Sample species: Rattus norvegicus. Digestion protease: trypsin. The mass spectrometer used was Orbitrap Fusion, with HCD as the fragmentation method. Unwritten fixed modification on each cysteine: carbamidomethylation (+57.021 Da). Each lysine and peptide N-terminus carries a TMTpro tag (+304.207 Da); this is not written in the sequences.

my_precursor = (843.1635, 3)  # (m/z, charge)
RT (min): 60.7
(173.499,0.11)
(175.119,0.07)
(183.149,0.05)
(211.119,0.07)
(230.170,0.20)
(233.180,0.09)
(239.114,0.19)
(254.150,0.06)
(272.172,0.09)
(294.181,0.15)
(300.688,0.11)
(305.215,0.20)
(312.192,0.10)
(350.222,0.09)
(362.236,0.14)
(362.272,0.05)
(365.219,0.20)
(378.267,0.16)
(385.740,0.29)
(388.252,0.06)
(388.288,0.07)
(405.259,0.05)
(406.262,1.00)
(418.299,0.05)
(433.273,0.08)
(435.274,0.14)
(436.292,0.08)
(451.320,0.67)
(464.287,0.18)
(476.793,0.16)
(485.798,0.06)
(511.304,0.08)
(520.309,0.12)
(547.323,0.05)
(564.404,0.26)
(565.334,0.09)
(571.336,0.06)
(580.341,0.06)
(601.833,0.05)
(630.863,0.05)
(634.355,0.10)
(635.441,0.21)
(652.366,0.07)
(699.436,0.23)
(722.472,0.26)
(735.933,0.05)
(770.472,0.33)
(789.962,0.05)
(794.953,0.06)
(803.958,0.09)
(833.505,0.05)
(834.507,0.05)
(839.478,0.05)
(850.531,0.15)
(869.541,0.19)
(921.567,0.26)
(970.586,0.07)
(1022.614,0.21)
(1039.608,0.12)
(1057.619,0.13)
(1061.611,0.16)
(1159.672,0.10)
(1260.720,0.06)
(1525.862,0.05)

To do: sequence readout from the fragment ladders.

The precursor appears at m/z 843.1635 with charge 3+; its neutral mass is 2526.469 Da.

y series, reading in from the C-terminus, initial value water plus a proton (19.018):
y1 451.320: +432.302 = K(+304.21)
y2 564.404: +113.084 = L/I
y3 635.441: +71.037 = A
y4 722.472: +87.031 = S
y5 850.531: +128.059 = Q
y6 921.567: +71.036 = A
y7 1022.614: +101.047 = T
y8 1159.672: +137.058 = H
y9 1260.720: +101.048 = T
Step from the final y ion to the whole peptide (MH+): 1266.76 = residues not identified by this step

b series, N-terminal residue first, counted from a proton (1.007):
b1 406.262: +405.255 = T with the terminal +304.21
b? 699.436: +293.174 = possibly H + R (order not shown)
b? 770.472: +71.036 = A
b? 869.541: +99.069 = V
b? 970.586: +101.045 = T
b? 1057.619: +87.033 = S

From b 1057.619, y 1260.720 and the neutral mass: 210.14 = possibly L/I + P (order not shown)

Result: T[gap 293.174]AVTS[gap 210.14]THTAQSALK, incomplete where a mass is shown. L is written for L/I.

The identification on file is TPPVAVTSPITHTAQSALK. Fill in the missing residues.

293.174: PPV, 293.174 by calculation
210.14: PI, 210.137 by calculation
The peptide's calculated mass is 2526.467 Da.

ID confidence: 0.99
Fragment assignments:
b1+: 406.262
y1+: 451.320
b5+: 770.472
y6+: 921.567
y2+: 564.404
y4+: 722.472
b4+: 699.436
y7+: 1022.614
y3+: 635.441
PPVA internal: 365.219
cleaved tag: 305.215
TH internal: 239.114
b6+: 869.541
PPVAV internal: 464.287
y18++: 1061.611
a1+: 378.267
PPV internal: 294.181
y5+: 850.531
b8+: 1057.619
b8-H2O+: 1039.608
y8+: 1159.672
PIT internal: 312.192
b13++: 803.958
PPVAVT internal: 565.334
b7+: 970.586
TH-CO internal: 211.119
y8++: 580.341
y9+: 1260.720
b13-H2O++: 794.953
y8-H2O++: 571.336
y11++: 735.933
y9++: 630.863
y5-NH3+: 833.505
b14++: 839.478